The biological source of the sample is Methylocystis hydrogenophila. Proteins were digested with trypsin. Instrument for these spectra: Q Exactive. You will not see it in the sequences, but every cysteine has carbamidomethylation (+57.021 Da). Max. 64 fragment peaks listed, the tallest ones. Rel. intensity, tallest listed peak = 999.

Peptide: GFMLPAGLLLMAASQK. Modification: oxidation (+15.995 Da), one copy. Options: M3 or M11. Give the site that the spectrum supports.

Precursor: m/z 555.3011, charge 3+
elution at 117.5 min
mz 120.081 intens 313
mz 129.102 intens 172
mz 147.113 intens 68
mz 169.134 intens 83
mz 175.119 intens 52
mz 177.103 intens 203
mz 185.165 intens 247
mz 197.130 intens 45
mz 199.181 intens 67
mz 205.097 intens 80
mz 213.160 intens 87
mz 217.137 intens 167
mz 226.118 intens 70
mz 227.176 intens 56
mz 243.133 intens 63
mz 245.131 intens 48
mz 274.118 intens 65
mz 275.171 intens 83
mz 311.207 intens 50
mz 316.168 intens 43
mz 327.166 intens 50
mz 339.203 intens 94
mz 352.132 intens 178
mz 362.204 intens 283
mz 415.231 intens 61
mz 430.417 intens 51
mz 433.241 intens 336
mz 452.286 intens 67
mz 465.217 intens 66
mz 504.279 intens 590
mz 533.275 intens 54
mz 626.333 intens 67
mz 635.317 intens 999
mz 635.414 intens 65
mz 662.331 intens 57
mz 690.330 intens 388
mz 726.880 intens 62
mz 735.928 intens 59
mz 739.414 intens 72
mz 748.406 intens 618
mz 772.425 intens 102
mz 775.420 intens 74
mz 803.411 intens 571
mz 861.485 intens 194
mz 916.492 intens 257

Localization to M3 is in line with y6+ at 635.317, y7+ at 748.406 and b8+ at 803.411; localization to M11 is not. Localized to M3: GFM[Oxidation]LPAGLLLMAASQK.

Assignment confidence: almost certain, 99%
Assignments: y6+ 635.317, y7+ 748.406, y5+ 504.279, b8+ 803.411, b7+ 690.330, y4+ 433.241, imm F 120.081, y3+ 362.204, b9+ 916.492, a2+ 177.103, y8+ 861.485, b3+ 352.132, y1-H2O+ 129.102, LM-CO internal 217.137, LPAG internal 339.203, y2+ 275.171, b2+ 205.097, a8+ 775.420, b8-CH4SO+ 739.414, PAG internal 226.118, y1+ 147.113, LL-CO internal 199.181, PAGLL internal 452.286, b7-CH4SO+ 626.333, b4+ 465.217, y4-H2O+ 415.231, a7+ 662.331, LL internal 227.176, LM internal 245.131, LMA internal 316.168